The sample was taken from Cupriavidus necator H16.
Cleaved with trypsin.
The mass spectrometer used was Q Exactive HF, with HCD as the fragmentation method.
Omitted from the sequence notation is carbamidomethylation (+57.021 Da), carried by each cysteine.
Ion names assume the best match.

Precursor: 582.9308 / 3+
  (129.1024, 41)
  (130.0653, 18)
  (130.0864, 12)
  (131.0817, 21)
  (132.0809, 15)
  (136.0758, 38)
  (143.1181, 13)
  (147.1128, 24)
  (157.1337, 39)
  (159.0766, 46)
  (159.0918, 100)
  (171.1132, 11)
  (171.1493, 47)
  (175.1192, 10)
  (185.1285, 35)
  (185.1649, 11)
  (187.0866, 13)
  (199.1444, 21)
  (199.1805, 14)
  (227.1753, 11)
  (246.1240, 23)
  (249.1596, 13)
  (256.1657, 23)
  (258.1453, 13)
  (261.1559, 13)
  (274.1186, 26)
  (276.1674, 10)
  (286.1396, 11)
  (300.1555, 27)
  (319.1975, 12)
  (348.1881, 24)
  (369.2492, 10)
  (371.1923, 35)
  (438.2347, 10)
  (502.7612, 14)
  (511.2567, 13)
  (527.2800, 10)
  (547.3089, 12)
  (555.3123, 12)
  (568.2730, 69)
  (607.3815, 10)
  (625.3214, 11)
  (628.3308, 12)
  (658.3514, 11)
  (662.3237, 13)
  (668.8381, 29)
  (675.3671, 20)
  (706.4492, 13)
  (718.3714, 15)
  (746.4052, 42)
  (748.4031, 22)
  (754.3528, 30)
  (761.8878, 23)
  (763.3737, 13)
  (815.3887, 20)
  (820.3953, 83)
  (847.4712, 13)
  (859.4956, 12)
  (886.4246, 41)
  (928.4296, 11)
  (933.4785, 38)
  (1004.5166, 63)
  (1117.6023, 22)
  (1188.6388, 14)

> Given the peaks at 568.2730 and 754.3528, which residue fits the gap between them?
The difference is 186.0798, which corresponds to tryptophan (W), residue mass 186.0793.

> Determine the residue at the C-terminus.
K, lysine.

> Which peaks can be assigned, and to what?
| m/z | ion |
|---|---|
| 129.10 | y(1)-H2O |
| 130.09 | y(1)-NH3 |
| 131.08 | y(2) 2+ |
| 136.08 | Y immonium |
| 147.11 | y(1) |
| 159.09 | W immonium |
| 171.15 | a(2) |
| 199.14 | b(2) |
| 261.16 | y(2) |
| 348.19 | y(3) |
| 511.26 | y(4) |
| 568.27 | y(5) |
| 754.35 | y(6) |

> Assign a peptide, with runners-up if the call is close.
VVSWYDNEWGYSNK (prob. 0.99)
Probable co-eluting peptide: TGVDALAIAIGTSHGAYK [z=3] - b(2) 159.08, b(3) 258.15, y(4) 438.23, b(7) 628.33, y(6) 662.32, y(7) 763.37, y(8) 820.40, y(9) 933.48, y(10) 1004.52, y(11) 1117.60, y(12) 1188.64